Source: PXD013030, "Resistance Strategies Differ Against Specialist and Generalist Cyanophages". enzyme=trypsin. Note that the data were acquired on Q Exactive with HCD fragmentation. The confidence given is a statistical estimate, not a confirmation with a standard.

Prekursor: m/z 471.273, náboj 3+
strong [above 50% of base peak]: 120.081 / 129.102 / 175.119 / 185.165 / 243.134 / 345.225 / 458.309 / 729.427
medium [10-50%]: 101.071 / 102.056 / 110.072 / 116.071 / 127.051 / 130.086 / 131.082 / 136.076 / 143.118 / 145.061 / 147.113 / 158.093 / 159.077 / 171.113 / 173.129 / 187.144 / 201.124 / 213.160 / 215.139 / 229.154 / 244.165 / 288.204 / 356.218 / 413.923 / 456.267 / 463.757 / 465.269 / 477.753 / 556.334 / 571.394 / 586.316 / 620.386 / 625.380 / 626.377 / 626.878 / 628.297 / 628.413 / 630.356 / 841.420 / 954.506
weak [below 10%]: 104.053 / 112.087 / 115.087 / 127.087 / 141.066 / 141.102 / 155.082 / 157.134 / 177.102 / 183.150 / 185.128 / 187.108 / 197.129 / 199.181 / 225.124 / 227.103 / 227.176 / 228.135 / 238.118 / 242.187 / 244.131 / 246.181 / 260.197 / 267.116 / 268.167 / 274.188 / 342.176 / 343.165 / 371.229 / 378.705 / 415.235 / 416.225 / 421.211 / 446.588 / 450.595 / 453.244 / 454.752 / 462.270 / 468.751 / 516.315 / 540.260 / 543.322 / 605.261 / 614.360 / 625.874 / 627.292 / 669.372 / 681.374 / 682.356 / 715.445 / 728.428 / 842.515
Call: (+57.02)-DKRPETGLLGLR, probability 55%; D(+57.02)KRPETGLLGLR, probability 15%; DK(+57.02)RPETGLLGLR, probability 15%; another sequence or form, probability 15%
The doubt is over which residue is modified.
Peak assignments, assuming the first:
  102.056 imm(E)
  112.087 imm(R-NH3)
  145.061 a1
  158.093 y1-NH3
  175.119 y1
  288.204 y2
  342.176 b5++
  345.225 y3
  413.923 y11+++
  421.211 b7++
  458.309 y4
  465.269 prec-H2O+++
  468.751 b8-H2O++
  477.753 b8++
  556.334 y10++
  571.394 y5
  620.386 y11++
  628.413 y6
  841.420 b7
  954.506 b8